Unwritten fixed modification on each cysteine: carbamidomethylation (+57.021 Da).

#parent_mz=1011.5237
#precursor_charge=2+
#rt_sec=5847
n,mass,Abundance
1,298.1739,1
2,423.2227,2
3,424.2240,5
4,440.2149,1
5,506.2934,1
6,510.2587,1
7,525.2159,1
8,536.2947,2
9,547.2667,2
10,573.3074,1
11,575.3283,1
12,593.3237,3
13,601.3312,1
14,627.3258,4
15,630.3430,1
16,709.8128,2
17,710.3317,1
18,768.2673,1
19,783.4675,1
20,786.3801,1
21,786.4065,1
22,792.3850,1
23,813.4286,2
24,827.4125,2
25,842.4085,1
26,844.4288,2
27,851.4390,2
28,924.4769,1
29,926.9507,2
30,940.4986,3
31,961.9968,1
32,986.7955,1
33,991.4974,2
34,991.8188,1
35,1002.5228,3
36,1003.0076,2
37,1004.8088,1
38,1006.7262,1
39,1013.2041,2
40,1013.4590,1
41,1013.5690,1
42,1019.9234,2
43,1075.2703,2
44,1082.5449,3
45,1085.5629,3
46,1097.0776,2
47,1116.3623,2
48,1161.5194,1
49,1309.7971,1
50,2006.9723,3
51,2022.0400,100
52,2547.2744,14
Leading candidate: VPVTETEALASSLMGIFEK
Probability: 90%
Molecular formula: C90H148N20O30S
Theoretical neutral mass: 2021.0391 Da
Error: -3.1 ppm
Cleavages seen: 8 of 18
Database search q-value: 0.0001
Measured neutral mass: 2021.033 Da
Residues the ladder does not order: P2-T6, E7-A8, A10-S11, S12-M14, F17-K19
Fragment matches: 423.2227 (y3); 536.2947 (y4); 575.3283 (y5-H2O); 593.3237 (y5); 627.3258 (b6); 827.4125 (b8); 924.4769 (y8); 940.4986 (b9); 961.9968 (y18(2+)); 1002.5228 (p-H2O(2+)); 1003.0076 (p-NH3(2+)); 1082.5449 (y10); 2022.0400 (p)

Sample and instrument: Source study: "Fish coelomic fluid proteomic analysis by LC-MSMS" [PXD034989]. Cleaved with trypsin. Mass spectrometer: timsTOF Pro.